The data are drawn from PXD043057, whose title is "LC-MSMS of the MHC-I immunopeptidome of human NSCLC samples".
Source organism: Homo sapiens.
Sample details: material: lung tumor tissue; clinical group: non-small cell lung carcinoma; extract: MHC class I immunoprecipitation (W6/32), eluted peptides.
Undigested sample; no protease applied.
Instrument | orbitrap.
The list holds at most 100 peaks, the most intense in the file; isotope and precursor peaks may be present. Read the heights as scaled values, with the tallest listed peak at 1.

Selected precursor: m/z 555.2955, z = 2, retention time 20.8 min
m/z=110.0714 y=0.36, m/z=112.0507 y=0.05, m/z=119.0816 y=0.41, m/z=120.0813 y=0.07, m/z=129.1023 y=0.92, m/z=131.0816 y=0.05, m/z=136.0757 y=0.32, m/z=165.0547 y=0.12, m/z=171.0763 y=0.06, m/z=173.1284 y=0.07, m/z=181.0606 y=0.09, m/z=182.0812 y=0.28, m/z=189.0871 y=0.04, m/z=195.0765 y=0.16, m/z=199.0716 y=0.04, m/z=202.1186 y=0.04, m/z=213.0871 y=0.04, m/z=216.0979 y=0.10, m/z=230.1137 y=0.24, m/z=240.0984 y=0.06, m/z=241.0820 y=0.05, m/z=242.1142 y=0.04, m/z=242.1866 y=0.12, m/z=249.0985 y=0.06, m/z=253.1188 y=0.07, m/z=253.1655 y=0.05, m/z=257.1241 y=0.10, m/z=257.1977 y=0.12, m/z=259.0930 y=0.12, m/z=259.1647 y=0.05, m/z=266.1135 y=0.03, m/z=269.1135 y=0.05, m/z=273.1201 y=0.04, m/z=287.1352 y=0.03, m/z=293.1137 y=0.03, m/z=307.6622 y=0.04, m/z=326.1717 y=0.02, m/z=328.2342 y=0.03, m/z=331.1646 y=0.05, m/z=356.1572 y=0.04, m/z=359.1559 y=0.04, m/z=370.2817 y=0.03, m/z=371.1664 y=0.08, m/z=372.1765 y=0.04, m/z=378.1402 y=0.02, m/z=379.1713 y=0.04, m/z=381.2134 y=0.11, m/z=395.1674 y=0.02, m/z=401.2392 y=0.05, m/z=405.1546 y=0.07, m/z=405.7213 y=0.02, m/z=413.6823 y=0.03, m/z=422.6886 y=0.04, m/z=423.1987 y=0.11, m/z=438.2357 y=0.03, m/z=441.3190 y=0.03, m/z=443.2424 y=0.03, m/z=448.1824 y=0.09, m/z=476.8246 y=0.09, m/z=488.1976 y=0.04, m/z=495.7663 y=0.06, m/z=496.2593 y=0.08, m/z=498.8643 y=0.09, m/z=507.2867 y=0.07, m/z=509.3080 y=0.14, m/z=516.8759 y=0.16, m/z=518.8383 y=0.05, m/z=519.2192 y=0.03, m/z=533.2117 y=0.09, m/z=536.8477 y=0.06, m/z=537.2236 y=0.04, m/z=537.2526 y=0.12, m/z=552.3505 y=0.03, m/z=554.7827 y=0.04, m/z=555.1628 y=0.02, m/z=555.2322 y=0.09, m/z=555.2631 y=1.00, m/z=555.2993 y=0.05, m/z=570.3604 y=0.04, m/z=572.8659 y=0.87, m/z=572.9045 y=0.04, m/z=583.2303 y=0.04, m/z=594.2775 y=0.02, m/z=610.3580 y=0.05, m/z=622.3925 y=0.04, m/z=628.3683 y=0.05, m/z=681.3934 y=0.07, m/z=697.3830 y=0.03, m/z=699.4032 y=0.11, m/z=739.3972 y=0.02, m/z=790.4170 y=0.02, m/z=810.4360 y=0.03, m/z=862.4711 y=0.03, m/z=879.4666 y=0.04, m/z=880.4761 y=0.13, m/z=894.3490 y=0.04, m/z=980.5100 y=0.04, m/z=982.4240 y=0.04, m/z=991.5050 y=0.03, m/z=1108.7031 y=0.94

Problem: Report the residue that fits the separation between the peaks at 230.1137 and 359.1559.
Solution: The two peaks differ by 129.0422; this matches glutamate (E), residue mass 129.0426.

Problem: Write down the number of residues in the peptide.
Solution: 9 residues long.

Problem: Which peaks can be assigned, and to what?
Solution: 182.0812: y1 +Y; 253.1188: y2 +A; 381.2134: y3 +K; 509.3080: y4 +K; 622.3925: y5 +L; 880.4761: y7 +EE; 230.1137: b2 +TQ; 359.1559: b3 +E; 488.1976: b4 +E; 862.4711: y7-H2O; 991.5050: y8-NH3; 495.7663: y8-H2O^2; 496.2593: y8-NH3^2; 213.0871: b2-NH3; 202.1186: a2; 331.1646: a3; 555.2993: parent^2; 136.0757: immonium Y

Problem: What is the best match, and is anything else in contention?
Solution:
- TQEELKKAY - 0.99

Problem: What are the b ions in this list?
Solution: b2, b3 and b4.

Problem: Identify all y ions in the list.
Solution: y1, y2, y3, y4, y5 and y7.

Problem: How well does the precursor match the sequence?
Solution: By calculation the m/z is 555.2955, which means an error of 0.0 ppm.